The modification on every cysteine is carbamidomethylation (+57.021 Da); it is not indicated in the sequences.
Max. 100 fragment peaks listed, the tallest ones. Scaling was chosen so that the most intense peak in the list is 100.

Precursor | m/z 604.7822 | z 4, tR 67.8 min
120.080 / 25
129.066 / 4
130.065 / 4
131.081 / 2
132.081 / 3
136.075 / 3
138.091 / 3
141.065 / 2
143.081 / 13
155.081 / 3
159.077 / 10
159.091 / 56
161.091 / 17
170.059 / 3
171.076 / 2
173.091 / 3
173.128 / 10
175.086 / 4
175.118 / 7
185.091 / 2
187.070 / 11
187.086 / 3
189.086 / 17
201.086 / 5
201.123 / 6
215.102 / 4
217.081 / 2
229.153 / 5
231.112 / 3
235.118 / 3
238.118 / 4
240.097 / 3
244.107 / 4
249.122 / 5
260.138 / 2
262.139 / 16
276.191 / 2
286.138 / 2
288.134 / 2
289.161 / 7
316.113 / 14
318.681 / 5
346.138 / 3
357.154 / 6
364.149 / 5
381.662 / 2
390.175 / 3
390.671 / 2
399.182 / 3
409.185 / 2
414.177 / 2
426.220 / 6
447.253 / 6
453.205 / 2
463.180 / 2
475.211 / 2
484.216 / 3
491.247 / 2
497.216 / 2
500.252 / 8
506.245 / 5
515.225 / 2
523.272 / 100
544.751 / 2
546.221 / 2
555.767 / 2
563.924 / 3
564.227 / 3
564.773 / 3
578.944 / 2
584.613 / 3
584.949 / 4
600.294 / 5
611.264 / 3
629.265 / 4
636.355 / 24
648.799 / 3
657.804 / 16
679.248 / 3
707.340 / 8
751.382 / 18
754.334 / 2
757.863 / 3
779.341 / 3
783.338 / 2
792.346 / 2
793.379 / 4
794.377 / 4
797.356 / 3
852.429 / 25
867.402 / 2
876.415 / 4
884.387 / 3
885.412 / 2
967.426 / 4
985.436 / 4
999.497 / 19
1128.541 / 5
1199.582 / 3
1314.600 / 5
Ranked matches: {"STWGTGGPGTTVDAEFTDIPHNR": "99%"}
Mods: none
Protein: dolichyl-phosphooligosaccharide-protein glycotransferase (NVIE_025270, A0A060HUN4)
Residues: 814-836
Taxon: Nitrososphaera viennensis
Neutral mass: 2415.100 Da
Assignments: 120.080 -> imm(F) | 131.081 -> internal GT-CO | 141.065 -> internal GT-H2O | 155.081 -> internal GP | 159.077 -> internal GT | 159.091 -> imm(W) | 161.091 -> a2 | 171.076 -> b2-H2O | 173.091 -> internal AE-CO | 173.128 -> internal TV-CO | 175.118 -> y1 | 187.070 -> internal DA | 189.086 -> b2 | 201.086 -> internal AE | 201.123 -> internal TV | 215.102 -> internal VD | 217.081 -> internal TD | 231.112 -> internal FT-H2O | 235.118 -> internal PH | 244.107 -> internal WG | 249.122 -> internal FT | 260.138 -> internal TW-CO | 262.139 -> y4++ | 286.138 -> internal VDA | 288.134 -> internal TW | 289.161 -> y2 | 316.113 -> internal DAE | 318.681 -> y5++ | 346.138 -> internal FTD-H2O | 357.154 -> b3-H2O | 364.149 -> internal FTD | 414.177 -> b4-H2O | 426.220 -> y3 | 463.180 -> internal DAEF | 491.247 -> y8-H2O++ | 500.252 -> y8++ | 506.245 -> y4-NH3 | 515.225 -> b5-H2O | 523.272 -> y4 | 555.767 -> y9-H2O++ | 564.773 -> y9++ | 600.294 -> y10++ | 629.265 -> b7-H2O | 636.355 -> y5 | 648.799 -> y11-H2O++ | 657.804 -> y11++ | 707.340 -> y12++ | 751.382 -> y6 | 757.863 -> y13++ | 783.338 -> b9-H2O | 852.429 -> y7 | 876.415 -> y16-H2O++ | 884.387 -> b10-H2O | 985.436 -> b11-H2O | 999.497 -> y8 | 1128.541 -> y9 | 1199.582 -> y10 | 1314.600 -> y11

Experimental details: The sample material stems from Nitrososphaera viennensis EN76. Sample conditions: strain: EN76; material: membrane protein complex (ammonia monooxygenase band); treatment: DSSO cross-linking; medium: freshwater medium with ammonium chloride and pyruvate, continuous culture; extract: DDM membrane extract, BN-PAGE band 7. Enzyme: trypsin. Tandem mass spectra were obtained on Q Exactive HF by means of HCD fragmentation.